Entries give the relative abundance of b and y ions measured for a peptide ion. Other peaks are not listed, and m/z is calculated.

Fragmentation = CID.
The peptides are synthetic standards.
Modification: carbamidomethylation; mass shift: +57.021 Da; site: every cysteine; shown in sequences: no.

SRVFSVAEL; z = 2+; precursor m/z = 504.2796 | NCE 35
	244.140: 30 b2
	261.145: 90 y2
	332.182: 140 y3
	343.209: 30 b3
	374.211: 40 b7^2+
	431.250: 50 y4
	438.732: 1000 b8^2+
	490.277: 100 b4
	518.282: 60 y5
	577.309: 60 b5
	665.350: 80 y6
	676.378: 320 b6
	747.415: 350 b7
	764.419: 20 y7
	876.457: 460 b8

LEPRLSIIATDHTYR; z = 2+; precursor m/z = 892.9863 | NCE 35
	576.289: 290 y4
	645.346: 10 y11^2+
	771.923: 1000 y13^2+
	792.363: 10 y6
	863.401: 30 y7
	976.485: 20 y8
	1176.601: 20 y10
	1209.684: 300 b11
	1289.685: 30 y11
	1610.854: 10 b14

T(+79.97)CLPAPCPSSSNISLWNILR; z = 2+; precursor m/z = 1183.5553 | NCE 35
	401.287: 30 y3
	455.136: 30 b3
	515.330: 140 y4
	623.226: 20 b5
	701.409: 220 y5
	743.904: 60 y13^2+
	814.493: 110 y6
	823.920: 30 y14^2+
	872.446: 530 y15^2+
	880.309: 40 b7
	901.525: 400 y7
	907.965: 60 y16^2+
	956.491: 1000 y17^2+
	1013.033: 110 y18^2+
	1014.609: 110 y8
	1064.394: 20 b9
	1093.048: 20 y19^2+
	1128.652: 140 y9
	1151.426: 40 b10
	1215.684: 130 y10
	1238.458: 10 b11
	1302.716: 110 y11
	1352.501: 30 b12
	1389.749: 40 y12
	1465.585: 50 b13
	1486.801: 560 y13
	1646.832: 30 y14
	1665.701: 20 b15
	1743.885: 380 y15
	1814.922: 20 y16
	1851.781: 20 b16
	1911.974: 220 y17
	1965.823: 10 b17

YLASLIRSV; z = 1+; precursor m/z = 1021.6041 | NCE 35
	348.192: 30 b3
	361.219: 50 y3
	435.224: 80 b4
	474.303: 50 y4
	548.308: 180 b5
	587.388: 70 y5
	661.392: 110 b6
	674.420: 80 y6
	745.457: 150 y7
	817.493: 1000 b7
	858.541: 50 y8
	904.525: 400 b8

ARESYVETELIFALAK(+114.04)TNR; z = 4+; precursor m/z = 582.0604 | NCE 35
	175.119: 20 y1
	211.454: 40 y4^3+
	228.146: 50 b2
	235.133: 20 y5^3+
	289.162: 100 y2
	296.507: 10 y7^3+
	304.145: 40 b5^2+
	316.677: 160 y4^2+
	345.530: 30 y8^3+
	352.196: 450 y5^2+
	353.680: 410 b6^2+
	357.188: 60 b3
	383.224: 30 y9^3+
	390.210: 370 y3
	408.738: 260 y6^2+
	418.201: 360 b7^2+
	420.919: 30 y10^3+
	444.220: 230 b4
	463.933: 50 y11^3+
	468.725: 200 b8^2+
	497.616: 360 y12^3+
	517.791: 570 y8^2+
	533.246: 520 b9^2+
	540.630: 160 y13^3+
	573.653: 900 y14^3+
	574.333: 90 y9^2+
	589.788: 110 b10^2+
	607.283: 760 b5
	628.007: 90 y15^3+
	630.875: 1000 y10^2+
	632.347: 310 y4
	646.330: 230 b11^2+
	657.018: 50 y16^3+
	679.693: 40 b17^3+
	695.396: 400 y11^2+
	700.032: 90 y17^3+
	703.385: 250 y5
	706.352: 500 b6
	717.708: 80 b18^3+
	719.864: 70 b12^2+
	752.066: 30 y18^3+
	755.383: 140 b13^2+
	810.441: 800 y13^2+
	816.469: 110 y6
	835.394: 200 b7
	847.443: 80 b15^2+
	859.975: 70 y14^2+
	887.506: 60 y7
	936.442: 50 b8
	1034.574: 50 y8
	1065.485: 30 b9

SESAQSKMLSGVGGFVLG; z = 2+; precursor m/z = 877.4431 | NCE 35
	288.192: 20 y3
	304.114: 20 b3
	375.151: 20 b4
	435.260: 20 y4
	492.282: 10 y5
	503.210: 60 b5
	525.250: 20 b10^2+
	549.303: 210 y6
	553.761: 20 b11^2+
	582.826: 20 y12^2+
	590.242: 40 b6
	603.295: 30 b12^2+
	626.342: 20 y13^2+
	631.806: 30 b13^2+
	648.372: 70 y7
	660.317: 50 b14^2+
	690.371: 60 y14^2+
	705.393: 280 y8
	718.337: 170 b7
	725.890: 100 y15^2+
	733.851: 230 b15^2+
	769.406: 230 y16^2+
	783.385: 970 b16^2+
	792.425: 360 y9
	833.927: 150 y17^2+
	839.927: 1000 b17^2+
	849.377: 280 b8
	905.509: 60 y10
	962.461: 380 b9
	1036.550: 70 y11
	1049.493: 240 b10
	1106.515: 70 b11
	1164.645: 40 y12
	1205.583: 890 b12
	1251.677: 60 y13
	1262.604: 80 b13
	1319.626: 40 b14
	1379.735: 20 y14
	1450.772: 10 y15
	1466.694: 50 b15
	1565.763: 10 b16

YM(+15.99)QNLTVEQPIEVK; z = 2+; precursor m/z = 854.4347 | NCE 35
	246.181: 30 y2
	311.106: 70 b2
	375.224: 80 y3
	421.735: 30 y7^2+
	439.165: 90 b3
	488.308: 20 y4
	521.793: 30 y9^2+
	553.208: 70 b4
	585.361: 720 y5
	635.356: 30 y11^2+
	666.292: 380 b5
	699.385: 90 y12^2+
	713.419: 250 y6
	767.339: 150 b6
	772.903: 50 y13^2+
	842.462: 650 y7
	866.408: 100 b7
	941.530: 470 y8
	995.450: 130 b8
	1042.578: 1000 y9
	1123.509: 320 b9
	1155.662: 200 y10
	1269.705: 190 y11
	1333.646: 130 b11
	1397.763: 280 y12
	1462.688: 150 b12
	1544.799: 30 y13
	1561.757: 110 b13

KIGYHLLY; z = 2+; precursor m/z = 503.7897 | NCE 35
	182.081: 120 y1
	231.639: 10 b4^2+
	242.186: 20 b2
	295.165: 160 y2
	300.169: 30 b5^2+
	354.689: 530 y5^2+
	356.711: 260 b6^2+
	408.249: 10 y3
	413.253: 1000 b7^2+
	439.742: 110 y7^2+
	462.271: 50 b4
	545.308: 70 y4
	599.330: 180 b5
	712.414: 380 b6
	765.393: 130 y6
	825.498: 180 b7
	878.477: 120 y7

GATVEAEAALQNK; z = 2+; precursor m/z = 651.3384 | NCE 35
	230.114: 27 b3
	261.156: 274 y2
	322.690: 14 y6^2+
	329.182: 82 b4
	389.214: 644 y3
	422.730: 14 y8^2+
	458.225: 151 b5
	502.298: 1000 y4
	529.262: 205 b6
	536.785: 14 y10^2+
	573.336: 616 y5
	587.309: 96 y11^2+
	622.828: 68 y12^2+
	644.373: 384 y6
	658.304: 55 b7
	729.341: 384 b8
	773.415: 356 y7
	800.378: 918 b9
	844.452: 466 y8
	913.463: 932 b10
	973.495: 452 y9
	1041.521: 548 b11
	1072.563: 68 y10
	1155.564: 178 b12
	1173.611: 14 y11

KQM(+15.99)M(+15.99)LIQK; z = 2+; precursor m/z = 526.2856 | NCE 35
	257.161: 111 b2
	275.171: 148 y2
	276.119: 111 b4^2+
	332.661: 37 b5^2+
	388.255: 185 y3
	389.204: 74 b6^2+
	398.209: 74 y6^2+
	404.196: 74 b3
	453.233: 481 b7^2+
	462.238: 1000 y7^2+
	501.340: 185 y4
	648.375: 74 y5
	664.316: 111 b5
	777.400: 333 b6
	795.410: 185 y6
	905.458: 333 b7
	923.469: 333 y7